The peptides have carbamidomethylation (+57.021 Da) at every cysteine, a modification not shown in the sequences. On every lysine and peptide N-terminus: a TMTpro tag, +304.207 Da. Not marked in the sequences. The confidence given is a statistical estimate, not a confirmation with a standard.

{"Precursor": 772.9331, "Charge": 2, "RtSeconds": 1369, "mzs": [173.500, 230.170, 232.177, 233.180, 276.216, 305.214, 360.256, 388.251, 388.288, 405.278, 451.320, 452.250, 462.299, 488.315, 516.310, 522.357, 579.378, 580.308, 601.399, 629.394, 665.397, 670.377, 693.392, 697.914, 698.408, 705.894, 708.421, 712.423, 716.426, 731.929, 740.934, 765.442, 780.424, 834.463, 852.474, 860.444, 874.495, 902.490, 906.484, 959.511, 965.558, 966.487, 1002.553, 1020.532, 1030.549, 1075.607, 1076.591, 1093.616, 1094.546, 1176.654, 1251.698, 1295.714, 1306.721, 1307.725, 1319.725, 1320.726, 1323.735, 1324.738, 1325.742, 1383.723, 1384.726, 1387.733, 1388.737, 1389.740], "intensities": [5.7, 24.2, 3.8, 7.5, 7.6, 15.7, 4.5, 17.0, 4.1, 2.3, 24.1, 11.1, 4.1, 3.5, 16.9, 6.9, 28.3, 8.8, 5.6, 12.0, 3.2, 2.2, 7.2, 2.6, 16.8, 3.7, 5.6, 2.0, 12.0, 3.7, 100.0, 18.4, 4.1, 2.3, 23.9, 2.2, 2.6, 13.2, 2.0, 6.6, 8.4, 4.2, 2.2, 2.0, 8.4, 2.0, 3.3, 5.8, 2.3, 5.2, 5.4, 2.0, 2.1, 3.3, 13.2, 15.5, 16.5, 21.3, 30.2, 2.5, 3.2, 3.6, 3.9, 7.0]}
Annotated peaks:
cleaved tag	305.214
y1	451.320
b1	452.250
b2-CH4SO	516.310
y2	522.357
y3	579.378
b2	580.308
b3-CH4SO	629.394
a3	665.397
b3	693.392
y4	708.421
b4-CH4SO	716.426
parent-CH4SO²⁺	740.934
y5	765.442
b4	780.424
y6-H2O	834.463
y6	852.474
b6-CH4SO	902.490
b7-CH4SO	959.511
y7	965.558
b6	966.487
b8-CH4SO	1030.549
y8-H2O	1075.607
y8-NH3	1076.591
y8	1093.616
b8	1094.546
Suggested sequence: M[Oxidation]QLSGEGAK [firm]
Mods: oxidation on M1 | Intensity explained: 57% | Bonds covered: 8 of 8 | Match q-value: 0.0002 | From protein: Mitochondrial 2-oxoglutarate/malate carrier protein (Slc25a11, P97700) | Residues: 49-57 | Organism: Rattus norvegicus | Precursor neutral mass: 1543.852 Da | Stretches of unproven order: none

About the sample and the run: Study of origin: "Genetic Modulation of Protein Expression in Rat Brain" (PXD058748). This one is from Rattus norvegicus. Recorded for this sample: material: whole brain. Peptides were produced with trypsin as the protease. MS2 spectra: HCD, acquired on Orbitrap Fusion.